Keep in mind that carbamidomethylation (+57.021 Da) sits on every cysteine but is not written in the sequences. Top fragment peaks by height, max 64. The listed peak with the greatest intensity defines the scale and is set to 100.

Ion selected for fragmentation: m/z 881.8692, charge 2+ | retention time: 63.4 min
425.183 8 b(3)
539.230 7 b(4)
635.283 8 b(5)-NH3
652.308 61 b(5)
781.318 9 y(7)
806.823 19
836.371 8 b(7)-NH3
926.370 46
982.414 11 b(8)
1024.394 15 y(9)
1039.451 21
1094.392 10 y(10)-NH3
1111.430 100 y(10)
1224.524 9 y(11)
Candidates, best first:
* NFYNISNENGDNTFN - 0.90
Chemical formula: C75H103N21O29
Mass error: +0.4 ppm
Explained intensity: 74%
Protein match: Merozoite surface protein MSA180 (PF3D7_1014100, Q8IJQ4)
Residues: 807-821
Cleavage: one end was not made by the enzyme
Order taken from the database: N1-Y3, N7-E8, N9-N15

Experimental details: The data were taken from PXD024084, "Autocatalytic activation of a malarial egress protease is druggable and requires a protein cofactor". The sample comes from Plasmodium falciparum 3D7. Schizont lysates were immunoprecipitated with anti-HA magnetic beads, separated by SDS-PAGE, and Coomassie bands were excised and digested in-gel with trypsin. Nano-LC on a C18 EasySpray column, DDA on an Orbitrap Fusion Lumos. Recorded for this sample: material: schizonts (in human erythrocytes); extract: anti-HA immunoprecipitate, SDS-PAGE gel band; fraction: gel band J. Enzyme: trypsin. MS/MS on Orbitrap Fusion Lumos, fragmentation by CID.